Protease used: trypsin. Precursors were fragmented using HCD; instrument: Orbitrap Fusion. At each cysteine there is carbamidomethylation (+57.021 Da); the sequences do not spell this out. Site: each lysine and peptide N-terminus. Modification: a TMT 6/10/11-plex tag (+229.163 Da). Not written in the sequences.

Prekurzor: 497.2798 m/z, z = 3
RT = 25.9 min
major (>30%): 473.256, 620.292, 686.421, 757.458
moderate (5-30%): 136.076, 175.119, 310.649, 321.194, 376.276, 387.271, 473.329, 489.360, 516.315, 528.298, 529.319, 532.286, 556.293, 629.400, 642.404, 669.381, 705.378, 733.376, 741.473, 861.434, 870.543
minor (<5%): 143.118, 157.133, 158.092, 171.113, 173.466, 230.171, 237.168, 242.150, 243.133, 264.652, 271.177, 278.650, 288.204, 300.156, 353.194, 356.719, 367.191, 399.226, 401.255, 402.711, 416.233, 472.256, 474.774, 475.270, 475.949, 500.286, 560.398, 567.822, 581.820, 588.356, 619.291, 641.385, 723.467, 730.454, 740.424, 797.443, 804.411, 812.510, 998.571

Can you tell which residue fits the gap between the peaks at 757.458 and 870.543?
The distance between the peaks is 113.085, which fits the residue mass of leucine or isoleucine (L/I), 113.084.

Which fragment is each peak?
175.119  y(1) +R
288.204  y(2) +L
387.271  y(3) +V
516.315  y(4) +E
629.400  y(5) +L
686.421  y(6) +G
757.458  y(7) +A
870.543  y(8) +I
416.233  b(2) +DA
473.256  b(3) +G
620.292  b(4) +M[+15.9949]
733.376  b(5) +I
804.411  b(6) +A
861.434  b(7) +G
158.092  y(1)-NH3
271.177  y(2)-NH3
740.424  y(7)-NH3
500.286  y(9)-H2O 2+
556.293  b(4)-CH4SO
669.381  b(5)-CH4SO
705.378  a(5)
475.949  precursor-CH4SO 3+
143.118  GL-CO internal
171.113  GL internal
242.150  IAG internal
243.133  LE internal
300.156  GLE internal
399.226  GLEV internal
230.171  intact tag

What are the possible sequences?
{"DAGM[+15.9949]IAGLEVLR": "99%"}